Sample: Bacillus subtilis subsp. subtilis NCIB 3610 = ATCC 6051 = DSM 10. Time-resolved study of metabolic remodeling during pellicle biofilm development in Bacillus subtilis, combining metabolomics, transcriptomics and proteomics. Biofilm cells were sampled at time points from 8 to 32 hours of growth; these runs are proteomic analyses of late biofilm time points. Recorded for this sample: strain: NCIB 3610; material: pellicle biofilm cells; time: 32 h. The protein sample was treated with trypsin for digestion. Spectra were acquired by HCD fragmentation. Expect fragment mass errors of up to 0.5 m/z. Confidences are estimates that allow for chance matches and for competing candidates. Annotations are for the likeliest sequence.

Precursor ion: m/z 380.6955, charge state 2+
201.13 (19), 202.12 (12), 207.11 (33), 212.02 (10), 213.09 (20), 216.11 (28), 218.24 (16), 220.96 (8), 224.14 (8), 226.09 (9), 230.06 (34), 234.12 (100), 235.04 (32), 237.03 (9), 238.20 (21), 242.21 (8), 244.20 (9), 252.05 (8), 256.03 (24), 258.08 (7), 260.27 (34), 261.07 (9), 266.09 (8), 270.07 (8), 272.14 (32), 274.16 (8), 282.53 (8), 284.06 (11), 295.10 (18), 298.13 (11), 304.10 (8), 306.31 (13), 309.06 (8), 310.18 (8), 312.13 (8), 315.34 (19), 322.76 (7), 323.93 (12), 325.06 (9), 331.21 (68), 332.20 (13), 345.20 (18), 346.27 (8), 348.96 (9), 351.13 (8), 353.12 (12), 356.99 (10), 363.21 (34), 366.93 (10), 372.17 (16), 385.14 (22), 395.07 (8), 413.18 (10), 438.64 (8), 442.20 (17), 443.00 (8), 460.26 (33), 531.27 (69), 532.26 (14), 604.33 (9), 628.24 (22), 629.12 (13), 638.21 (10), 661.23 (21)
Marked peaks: 260.27 = y2 +LK | 331.21 = y3 +A | 460.26 = y4 +E | 531.27 = y5 +A | 230.06 = b2 +DN | 242.21 = y2-18 | 212.02 = b2-18 | 213.09 = b2-17 | 284.06 = b3-17 | 532.26 = y5 iso1
Likeliest peptide: DNAEALK (99%)
Modifications: none
Elemental formula: C31H53N9O13
Bond coverage: 4 of 6
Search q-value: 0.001
From protein: Formyltetrahydrofolate deformylase (purU, O34990)
Position in protein: 260-266
Species: Bacillus subtilis